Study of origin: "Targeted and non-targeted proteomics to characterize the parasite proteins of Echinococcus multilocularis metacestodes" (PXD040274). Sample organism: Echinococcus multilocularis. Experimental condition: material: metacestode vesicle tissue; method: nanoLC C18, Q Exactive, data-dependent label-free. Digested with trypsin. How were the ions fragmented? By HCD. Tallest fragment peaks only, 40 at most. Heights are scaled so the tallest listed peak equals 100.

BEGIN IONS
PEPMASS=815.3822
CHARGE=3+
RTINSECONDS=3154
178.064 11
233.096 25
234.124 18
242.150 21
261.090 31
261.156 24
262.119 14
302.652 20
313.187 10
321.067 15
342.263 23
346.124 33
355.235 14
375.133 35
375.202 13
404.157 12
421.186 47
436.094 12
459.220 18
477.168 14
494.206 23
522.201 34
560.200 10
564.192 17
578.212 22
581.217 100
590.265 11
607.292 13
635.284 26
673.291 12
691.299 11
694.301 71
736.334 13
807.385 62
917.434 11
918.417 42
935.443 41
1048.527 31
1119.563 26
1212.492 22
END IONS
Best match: MENFITMTEDIAIQLLC[Carbamidomethyl]C[Carbamidomethyl]NK (almost certain, 99%)
Theoretical neutral mass: 2443.1256 Da | Precursor mass error: -0.3 ppm | Intensity explained: 84% | Cleavages seen: 14 of 19 | Protein: Cytochrome b c1 complex subunit 2 (EmuJ_000091700, A0A087VYA3) | Precursor neutral mass: 2443.125 Da | Residues whose order the peaks leave open: M1-E2, M7-D10, N19-K20
Fragment matches: y2 261.156; y3 421.186; y4 581.217; y5 694.301; y6 807.385; y7 935.443; y8 1048.527; y9 1119.563; b2 261.090; b3 375.133; b4 522.201; b5 635.284; b6 736.334; b10 1212.492; y3-NH3 404.157; y4-NH3 564.192; y7-NH3 918.417; a2 233.096; a4 494.206; a5 607.292; int. NF-CO 234.124; int. IQ 242.150; int. NF 262.119; int. AIQ 313.187; int. C[Carbamidomethyl]C[Carbamidomethyl] 321.067; int. TED 346.124; int. IQL 355.235; int. NFI 375.202; int. MTED 477.168